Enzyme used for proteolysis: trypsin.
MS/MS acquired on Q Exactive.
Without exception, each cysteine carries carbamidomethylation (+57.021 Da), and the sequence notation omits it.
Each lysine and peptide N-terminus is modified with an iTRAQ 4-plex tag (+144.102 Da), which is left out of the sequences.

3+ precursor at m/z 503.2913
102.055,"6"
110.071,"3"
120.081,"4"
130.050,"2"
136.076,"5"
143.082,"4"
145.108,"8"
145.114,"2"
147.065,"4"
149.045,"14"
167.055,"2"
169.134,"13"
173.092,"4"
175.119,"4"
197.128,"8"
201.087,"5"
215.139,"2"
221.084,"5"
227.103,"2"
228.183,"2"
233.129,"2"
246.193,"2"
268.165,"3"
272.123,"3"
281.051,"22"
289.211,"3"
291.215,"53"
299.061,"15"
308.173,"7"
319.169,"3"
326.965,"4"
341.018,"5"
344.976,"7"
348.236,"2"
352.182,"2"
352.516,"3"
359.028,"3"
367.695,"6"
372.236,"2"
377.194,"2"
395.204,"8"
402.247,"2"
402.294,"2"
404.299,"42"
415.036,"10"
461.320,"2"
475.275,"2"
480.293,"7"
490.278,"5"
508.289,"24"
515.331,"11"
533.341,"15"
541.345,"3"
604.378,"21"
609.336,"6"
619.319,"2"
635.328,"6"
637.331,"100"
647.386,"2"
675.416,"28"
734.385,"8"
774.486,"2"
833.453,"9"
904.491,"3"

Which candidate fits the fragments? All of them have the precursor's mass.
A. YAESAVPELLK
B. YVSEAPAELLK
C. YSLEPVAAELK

(C)
Match counts for b and y ions: 4 for A, 3 for B and 13 for C.

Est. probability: 0.99
Fragment ions: 291.215 [y1], 404.299 [y2], 533.341 [y3], 604.378 [y4], 675.416 [y5], 774.486 [y6], 308.173 [b1], 395.204 [b2], 508.289 [b3], 637.331 [b4], 734.385 [b5], 833.453 [b6], 904.491 [b7], 515.331 [y3-H2O], 377.194 [b2-H2O], 490.278 [b3-H2O], 619.319 [b4-H2O], 480.293 [a3], 609.336 [a4], 143.082 [internal AA], 169.134 [internal PV-CO], 173.092 [internal AE-CO], 197.128 [internal PV], 201.087 [internal AE], 227.103 [internal EP], 268.165 [internal PVA], 272.123 [internal AAE], 102.055 [imm(E)], 136.076 [imm(Y)], 145.108 [whole tag]